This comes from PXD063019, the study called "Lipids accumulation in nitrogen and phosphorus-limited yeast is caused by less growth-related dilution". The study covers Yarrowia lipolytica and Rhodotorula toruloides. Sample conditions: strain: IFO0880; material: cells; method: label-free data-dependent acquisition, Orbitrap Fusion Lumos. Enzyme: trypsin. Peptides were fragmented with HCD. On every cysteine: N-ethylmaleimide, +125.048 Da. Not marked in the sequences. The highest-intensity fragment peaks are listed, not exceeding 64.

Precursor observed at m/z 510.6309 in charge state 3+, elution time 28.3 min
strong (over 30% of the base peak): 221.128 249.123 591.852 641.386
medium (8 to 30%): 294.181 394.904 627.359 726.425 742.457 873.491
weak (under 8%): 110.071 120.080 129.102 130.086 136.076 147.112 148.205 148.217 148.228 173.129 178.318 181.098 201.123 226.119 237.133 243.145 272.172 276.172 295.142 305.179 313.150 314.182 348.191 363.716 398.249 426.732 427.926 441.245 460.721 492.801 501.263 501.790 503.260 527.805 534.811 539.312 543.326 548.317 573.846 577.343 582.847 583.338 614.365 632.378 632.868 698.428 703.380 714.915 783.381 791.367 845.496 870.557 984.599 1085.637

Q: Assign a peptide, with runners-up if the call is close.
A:
* TFVPTNKPTIQRK	99%

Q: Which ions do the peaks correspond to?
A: 147.11: y1; 742.46: y6; 870.56: y7; 984.60: y8; 492.80: y8++; 1085.64: y9; 543.33: y9++; 591.85: y10++; 394.90: y10+++; 641.39: y11++; 427.93: y11+++; 714.92: y12++; 249.12: b2; 348.19: b3; 129.10: y1-H2O; 130.09: y1-NH3; 534.81: y9-NH3++; 582.85: y10-H2O++; 583.34: y10-NH3++; 632.38: y11-H2O++; 632.87: y11-NH3++; 221.13: a2; 243.15: int. NK; 295.14: int. PTN-H2O; 313.15: int. PTN; 398.25: int. IQR; 441.25: int. PTNK; 120.08: Imm-F